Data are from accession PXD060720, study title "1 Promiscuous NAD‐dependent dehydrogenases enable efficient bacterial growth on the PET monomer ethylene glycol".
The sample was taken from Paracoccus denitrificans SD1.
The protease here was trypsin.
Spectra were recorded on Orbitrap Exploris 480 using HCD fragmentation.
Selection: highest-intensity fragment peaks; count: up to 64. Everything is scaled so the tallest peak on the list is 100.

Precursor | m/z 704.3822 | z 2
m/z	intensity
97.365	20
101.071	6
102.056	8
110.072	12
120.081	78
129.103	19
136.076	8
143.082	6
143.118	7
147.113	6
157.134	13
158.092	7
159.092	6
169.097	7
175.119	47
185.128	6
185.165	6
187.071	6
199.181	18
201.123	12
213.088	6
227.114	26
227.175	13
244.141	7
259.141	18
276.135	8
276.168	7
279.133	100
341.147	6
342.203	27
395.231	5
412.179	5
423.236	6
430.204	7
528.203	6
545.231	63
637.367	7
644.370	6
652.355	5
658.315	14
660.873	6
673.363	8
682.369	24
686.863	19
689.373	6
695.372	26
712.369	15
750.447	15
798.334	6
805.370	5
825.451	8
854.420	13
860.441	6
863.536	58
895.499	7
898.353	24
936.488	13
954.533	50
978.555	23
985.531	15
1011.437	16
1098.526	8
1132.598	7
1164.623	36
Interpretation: SRGEDILTLFTR, 99%
Modifications: none
Formula: C61H102N18O20
Cleavages seen: 9 of 11
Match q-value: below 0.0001
Source protein: Two component, sigma54 specific, transcriptional regulator, Fis family (Pden_2964, A1B6A4)
Residues: 302-313
Neutral mass: 1406.750 Da
Stretches of unproven order: G3-E4, T8-L9
Marked peaks: 120.08 (immonium F), 545.23 (b5), 863.54 (y7), 175.12 (y1), 1164.62 (y10), 342.20 (internal DIL), 227.11 (b2-NH3), 695.37 (precursor-H2O²⁺), 978.56 (y8), 259.14 (y2-NH3), 199.18 (internal IL-CO), 985.53 (b9), 750.45 (y6), 658.32 (b6), 227.18 (internal IL), 102.06 (immonium E), 276.17 (y2), 637.37 (y5), 244.14 (b2), 158.09 (y1-NH3), 1132.60 (b10), 430.20 (b4), 187.07 (internal GE), 528.20 (b5-NH3), 423.24 (y3), 660.87 (y11²⁺), 652.36 (y11-NH3²⁺)